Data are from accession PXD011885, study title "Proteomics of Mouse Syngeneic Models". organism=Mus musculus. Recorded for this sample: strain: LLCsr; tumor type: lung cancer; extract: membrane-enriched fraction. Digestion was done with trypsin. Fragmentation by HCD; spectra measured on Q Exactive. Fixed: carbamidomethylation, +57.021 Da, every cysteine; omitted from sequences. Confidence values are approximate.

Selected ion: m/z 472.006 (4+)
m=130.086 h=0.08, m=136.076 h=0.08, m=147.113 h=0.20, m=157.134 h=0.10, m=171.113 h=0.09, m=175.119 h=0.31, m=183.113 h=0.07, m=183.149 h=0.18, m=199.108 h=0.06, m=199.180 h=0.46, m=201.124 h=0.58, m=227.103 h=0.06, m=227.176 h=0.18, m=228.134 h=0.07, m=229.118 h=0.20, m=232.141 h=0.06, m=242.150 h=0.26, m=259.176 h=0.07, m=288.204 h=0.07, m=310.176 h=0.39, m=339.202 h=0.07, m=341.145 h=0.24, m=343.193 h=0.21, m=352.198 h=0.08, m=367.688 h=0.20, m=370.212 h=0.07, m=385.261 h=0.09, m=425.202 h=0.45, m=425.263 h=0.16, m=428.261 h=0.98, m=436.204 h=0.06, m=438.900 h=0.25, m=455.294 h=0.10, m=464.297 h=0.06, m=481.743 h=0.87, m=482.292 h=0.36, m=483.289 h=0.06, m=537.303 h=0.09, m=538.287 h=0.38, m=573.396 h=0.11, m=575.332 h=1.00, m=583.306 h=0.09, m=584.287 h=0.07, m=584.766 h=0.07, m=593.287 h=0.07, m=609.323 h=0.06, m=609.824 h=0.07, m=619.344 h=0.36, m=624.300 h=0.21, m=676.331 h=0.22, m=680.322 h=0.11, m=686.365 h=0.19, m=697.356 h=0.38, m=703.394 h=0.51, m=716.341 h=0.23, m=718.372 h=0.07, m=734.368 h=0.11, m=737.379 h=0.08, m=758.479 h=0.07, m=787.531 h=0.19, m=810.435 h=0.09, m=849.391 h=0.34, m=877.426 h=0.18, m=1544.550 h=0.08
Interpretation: DLKPENILLDDHGHIR
How sure: 99%
Formula: C82H133N25O26; Theoretical neutral mass: 1883.9854 Da; Intensity explained: 49%; Precursor neutral mass: 1883.995 Da
Assigned peaks:
m=130.086 h=0.08 unassigned, m=136.076 h=0.08 unassigned, m=147.113 h=0.20 unassigned, m=157.134 h=0.10 unassigned, m=171.113 h=0.09 unassigned, m=175.119 h=0.31 y1, m=183.113 h=0.07 unassigned, m=183.149 h=0.18 unassigned, m=199.108 h=0.06 internal PE-CO, m=199.180 h=0.46 internal IL-CO, m=201.124 h=0.58 a2, m=227.103 h=0.06 internal PE, m=227.176 h=0.18 internal IL, m=228.134 h=0.07 internal NI, m=229.118 h=0.20 b2, m=232.141 h=0.06 unassigned, m=242.150 h=0.26 unassigned, m=259.176 h=0.07 unassigned, m=288.204 h=0.07 y2, m=310.176 h=0.39 y5++, m=339.202 h=0.07 b3-H2O, m=341.145 h=0.24 internal PEN, m=343.193 h=0.21 unassigned, m=352.198 h=0.08 unassigned, m=367.688 h=0.20 y6++, m=370.212 h=0.07 unassigned, m=385.261 h=0.09 unassigned, m=425.202 h=0.45 y7++, m=425.263 h=0.16 y3, m=428.261 h=0.98 unassigned, m=436.204 h=0.06 unassigned, m=438.900 h=0.25 unassigned, m=455.294 h=0.10 unassigned, m=464.297 h=0.06 unassigned, m=481.743 h=0.87 y8++, m=482.292 h=0.36 y4, m=483.289 h=0.06 unassigned, m=537.303 h=0.09 unassigned, m=538.287 h=0.38 y9++, m=573.396 h=0.11 unassigned, m=575.332 h=1.00 unassigned, m=583.306 h=0.09 b5, m=584.287 h=0.07 unassigned, m=584.766 h=0.07 unassigned, m=593.287 h=0.07 unassigned, m=609.323 h=0.06 unassigned, m=609.824 h=0.07 unassigned, m=619.344 h=0.36 y5, m=624.300 h=0.21 unassigned, m=676.331 h=0.22 unassigned, m=680.322 h=0.11 b6-NH3, m=686.365 h=0.19 unassigned, m=697.356 h=0.38 b6, m=703.394 h=0.51 unassigned, m=716.341 h=0.23 unassigned, m=718.372 h=0.07 unassigned, m=734.368 h=0.11 y6, m=737.379 h=0.08 unassigned, m=758.479 h=0.07 unassigned, m=787.531 h=0.19 unassigned, m=810.435 h=0.09 b7, m=849.391 h=0.34 y7, m=877.426 h=0.18 unassigned, m=1544.550 h=0.08 unassigned